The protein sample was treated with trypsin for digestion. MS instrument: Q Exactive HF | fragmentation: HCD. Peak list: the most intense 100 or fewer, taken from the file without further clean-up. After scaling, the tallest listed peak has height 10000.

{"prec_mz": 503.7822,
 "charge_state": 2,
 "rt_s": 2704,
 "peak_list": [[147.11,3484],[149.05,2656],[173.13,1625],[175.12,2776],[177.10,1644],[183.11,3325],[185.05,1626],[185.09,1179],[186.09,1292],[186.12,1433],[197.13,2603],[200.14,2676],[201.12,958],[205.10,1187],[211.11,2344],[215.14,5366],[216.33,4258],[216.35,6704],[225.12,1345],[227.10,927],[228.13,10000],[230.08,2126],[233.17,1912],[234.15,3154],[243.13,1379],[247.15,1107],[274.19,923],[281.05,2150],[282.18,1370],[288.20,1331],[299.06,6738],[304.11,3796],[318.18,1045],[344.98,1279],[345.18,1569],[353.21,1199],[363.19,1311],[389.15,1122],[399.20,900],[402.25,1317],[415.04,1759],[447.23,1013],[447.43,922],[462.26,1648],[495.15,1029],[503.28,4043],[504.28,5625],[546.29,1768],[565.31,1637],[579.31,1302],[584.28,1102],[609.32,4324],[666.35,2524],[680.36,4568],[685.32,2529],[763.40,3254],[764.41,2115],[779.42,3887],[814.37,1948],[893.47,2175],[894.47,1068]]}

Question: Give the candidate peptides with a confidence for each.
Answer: LNVAFVESK (confident, 99%)

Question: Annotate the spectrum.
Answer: 147.11 y1, 200.14 a2, 211.11 b2-NH3, 228.13 b2, 234.15 y2, 318.18 int. VAF, 345.18 y3-H2O, 363.19 y3, 462.26 y4, 609.32 y5, 680.36 y6, 779.42 y7, 893.47 y8, 894.47 y8 13C

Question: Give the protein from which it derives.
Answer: Supervillin (SVIL, O46385), residues 1363 to 1371.

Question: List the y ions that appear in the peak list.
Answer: y1, y2, y3, y4, y5, y6, y7 and y8.